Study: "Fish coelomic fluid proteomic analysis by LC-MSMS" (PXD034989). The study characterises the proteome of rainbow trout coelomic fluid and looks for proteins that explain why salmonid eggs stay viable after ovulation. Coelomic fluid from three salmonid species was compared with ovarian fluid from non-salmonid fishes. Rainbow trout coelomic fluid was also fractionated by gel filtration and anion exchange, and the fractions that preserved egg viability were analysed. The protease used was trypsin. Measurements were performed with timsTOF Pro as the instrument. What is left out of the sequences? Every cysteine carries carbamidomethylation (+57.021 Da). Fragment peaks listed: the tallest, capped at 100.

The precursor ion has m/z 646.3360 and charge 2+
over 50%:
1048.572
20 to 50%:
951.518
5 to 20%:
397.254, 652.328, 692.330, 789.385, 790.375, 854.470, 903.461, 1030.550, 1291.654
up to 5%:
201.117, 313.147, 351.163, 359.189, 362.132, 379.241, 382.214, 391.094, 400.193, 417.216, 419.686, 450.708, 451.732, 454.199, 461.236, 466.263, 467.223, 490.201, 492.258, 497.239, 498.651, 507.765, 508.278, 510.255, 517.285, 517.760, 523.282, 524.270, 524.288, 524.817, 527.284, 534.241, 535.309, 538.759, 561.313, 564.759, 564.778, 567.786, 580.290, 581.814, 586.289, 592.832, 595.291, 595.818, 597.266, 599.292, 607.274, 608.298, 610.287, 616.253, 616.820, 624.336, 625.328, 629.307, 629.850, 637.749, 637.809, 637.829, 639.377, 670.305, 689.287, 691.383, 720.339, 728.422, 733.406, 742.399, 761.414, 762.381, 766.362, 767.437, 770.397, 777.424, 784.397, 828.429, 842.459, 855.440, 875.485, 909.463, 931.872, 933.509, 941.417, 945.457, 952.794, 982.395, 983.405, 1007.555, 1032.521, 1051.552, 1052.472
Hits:
1) DQPPSQLEHLK, probability 99%
PTMs: none; Formula: C56H90N16O19; Matched intensity: 52%; Bonds covered: 7 of 10; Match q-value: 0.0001; Order not shown by the fragments: D1-Q2, H9-K11
What each peak is:
397.254 y3+
639.377 y5+
767.437 y6+
854.470 y7+
951.518 y8+
1048.572 y9+
766.362 b7+
379.241 y3-H2O+
508.278 y4-H2O+
933.509 y8-H2O+
1030.550 y9-H2O+
564.759 b10-NH3++
313.147 a3+
637.829 precursor-NH3++
1291.654 precursor+
523.282 internal PPSQL
652.328 internal PPSQLE
692.330 internal PSQLEH